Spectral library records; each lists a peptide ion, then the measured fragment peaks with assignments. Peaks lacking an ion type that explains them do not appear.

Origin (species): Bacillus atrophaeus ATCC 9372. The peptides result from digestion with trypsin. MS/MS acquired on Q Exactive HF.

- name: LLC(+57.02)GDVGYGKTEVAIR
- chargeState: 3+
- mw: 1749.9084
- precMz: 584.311
Peak           Product m/z    abundance      label
===========================================================
1              199.180        999            a2
2              762.876        902            y14 2+
3              819.420        613            y15 2+
4              1093.602       542            y10
5              873.513        537            y8
6              333.085        524            int. C(+57.02)GD
7              136.075        464            Imm-Y
8              682.861        422            y13 2+
9              588.325        386            y11-NH3 2+
10             175.119        368            y1
11             596.837        339            y11 2+
12             688.393        274            y6
13             171.113        234            int. VA
14             547.304        220            y10 2+
15             143.117        216            int. VA-CO
16             227.175        212            b2
17             587.351        170            y5
18             133.043        158            Imm-C(cam)
19             458.307        155            y4
20             186.125        155            int. GK
21             274.120        104            int. LC(+57.02)
END
Confidence: 99%

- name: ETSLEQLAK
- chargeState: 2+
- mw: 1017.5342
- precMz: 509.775
Peak           Product m/z    abundance      label
===========================================================
1              86.097         999            Imm-L/I
2              588.334        786            y5
3              788.450        379            y7
4              218.150        294            y2
5              147.112        284            y1
6              701.418        222            y6
7              129.102        209            y1-H2O
8              331.234        199            y3
9              459.291        197            y4
10             213.087        185            b2-H2O
11             203.102        172            a2
12             84.081         172            Imm-K-NH3
13             130.086        168            y1-NH3
14             570.326        161            y5-H2O
15             201.123        136            y2-NH3
16             84.045         126            Imm-E-H2O
17             102.055        108            a1
18             74.061         108            Imm-T
19             258.109        101            int. EQ
20             371.193        99             int. LEQ
21             441.282        93             y4-H2O
22             353.181        92             int. LEQ-H2O
23             231.098        92             b2
24             413.204        87             b4-H2O
25             571.314        84             y5-NH3
26             300.118        78             b3-H2O
27             330.164        68             int. SLE
28             240.097        55             int. EQ-H2O
29             243.133        54             int. LE
30             185.128        51             int. LA
31             351.212        44             y6 2+
32             458.222        44             int. SLEQ
33             101.071        42             Imm-Q
34             189.086        41             int. TS
35             200.139        40             y2-H2O
36             542.249        39             b5-H2O
37             161.092        38             int. TS-CO
38             770.437        37             y7-H2O
39             215.139        37             int. LE-CO
40             157.133        34             int. LA-CO
END
Confidence: 99%

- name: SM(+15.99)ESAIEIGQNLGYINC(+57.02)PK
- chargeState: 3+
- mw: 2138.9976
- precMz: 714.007
Peak           Product m/z    abundance      label
===========================================================
1              851.406        999            y7
2              157.133        372            int. AI-CO
3              631.323        323            y5
4              794.385        266            y6
5              518.237        239            y4
6              964.491        207            y8
7              764.304        180            b7
8              185.128        150            int. AI
9              404.195        145            y3
10             1078.528       141            y9
11             244.164        134            y2
12             235.074        133            b2
13             522.188        132            b5
14             364.116        110            b3
15             147.112        105            y1
16             228.134        105            int. NL
17             746.308        100            b7-H2O
18             504.173        99             b5-H2O
19             200.139        84             int. NL-CO
20             300.129        78             int. GQN
21             617.259        78             b6-H2O
22             635.273        78             b6
23             186.087        72             int. GQ
24             1246.581       62             y11-NH3
25             1263.602       59             y11
END
Confidence: 99%

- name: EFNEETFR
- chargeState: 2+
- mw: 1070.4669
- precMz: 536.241
Peak           Product m/z    abundance      label
===========================================================
1              120.081        999            Imm-F
2              175.119        190            y1
3              249.123        189            a2
4              552.279        168            y4
5              795.362        162            y6
6              423.236        159            y3
7              681.319        114            y5
8              84.045         84             Imm-E-H2O
9              259.108        78             b2-H2O
10             373.150        72             b3-H2O
11             102.055        72             a1
12             87.056         67             Imm-N
13             322.188        59             y2
14             663.307        47             y5-H2O
15             534.267        32             y4-H2O
16             778.339        30             y6-NH3
17             277.119        24             b2
END
Confidence: 99%

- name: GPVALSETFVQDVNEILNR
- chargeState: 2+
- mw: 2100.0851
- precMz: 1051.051
Peak           Product m/z    abundance      label
===========================================================
1              1663.831       999            y14
2              1100.567       775            y9
3              1447.754       726            y12
4              1199.636       720            y10
5              1346.711       666            y11
6              1112.572       652            b11-NH3
7              402.246        577            y3
8              325.186        431            b4
9              410.275        412            a5
10             972.509        412            y8
11             1577.794       387            y13 M+1
12             857.486        349            y7
13             1576.798       348            y13
14             254.149        303            b3
15             758.414        274            y6
16             438.274        244            b5
17             297.192        242            a4
18             175.119        235            y1
19             1083.536       206            y9-NH3
20             155.081        201            b2
21             515.330        182            y4
22             289.160        180            y2
23             1646.806       157            y14-NH3
24             268.165        138            int. PVA
25             644.368        132            y5
26             654.346        120            b7
27             226.153        113            a3
28             1847.961       113            y16
END
Confidence: 99%

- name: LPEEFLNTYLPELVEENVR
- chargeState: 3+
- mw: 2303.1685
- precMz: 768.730
Peak           Product m/z    abundance      label
===========================================================
1              1084.559       999            y9
2              745.385        391            y6
3              227.102        294            int. PE
4              646.314        293            y5
5              858.468        270            y7
6              542.785        221            y9 2+
7              175.118        181            y1
8              199.107        154            int. PE-CO
9              340.185        132            b3
10             926.455        128            b8-H2O
11             987.494        116            y8
12             944.462        114            b8
13             517.268        111            y4
14             1107.518       106            b9
15             616.292        84             b5
16             843.421        81             b7
17             927.438        81             b8-NH3
18             1090.500       78             b9-NH3
19             503.213        74             int. PEEF
20             628.295        64             y5-H2O
21             730.340        62             int. PEEFLN
22             213.159        46             int. LV
END
Confidence: 99%